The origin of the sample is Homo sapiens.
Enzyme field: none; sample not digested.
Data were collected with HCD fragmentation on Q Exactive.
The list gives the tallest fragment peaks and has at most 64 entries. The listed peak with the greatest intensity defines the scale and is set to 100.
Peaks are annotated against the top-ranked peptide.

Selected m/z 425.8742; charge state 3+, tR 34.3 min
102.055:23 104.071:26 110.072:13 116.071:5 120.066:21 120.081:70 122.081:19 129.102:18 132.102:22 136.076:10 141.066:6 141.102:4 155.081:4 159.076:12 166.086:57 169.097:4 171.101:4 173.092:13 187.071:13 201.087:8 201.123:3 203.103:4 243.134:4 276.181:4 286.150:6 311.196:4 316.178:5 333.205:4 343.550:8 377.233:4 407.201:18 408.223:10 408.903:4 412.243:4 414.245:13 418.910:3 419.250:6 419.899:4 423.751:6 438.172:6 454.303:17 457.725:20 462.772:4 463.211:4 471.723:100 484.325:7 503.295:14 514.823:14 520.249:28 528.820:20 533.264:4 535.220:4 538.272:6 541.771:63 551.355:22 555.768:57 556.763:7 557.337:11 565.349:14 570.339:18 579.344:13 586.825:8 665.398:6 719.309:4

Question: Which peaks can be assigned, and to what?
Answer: {"y1+": 166.09, "b2+": 286.15, "b7++": 407.20, "b8++": 471.72, "b9++": 520.25, "b10++": 555.77, "Imm-E": 102.06, "Imm-F": 120.08}

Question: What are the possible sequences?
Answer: RERGEGQEPAF, 99%

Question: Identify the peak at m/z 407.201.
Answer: For m/z 407.201, the assignment is b7++: the first 7 residues (RERGEGQ), charge 2+.

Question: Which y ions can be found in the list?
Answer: y1.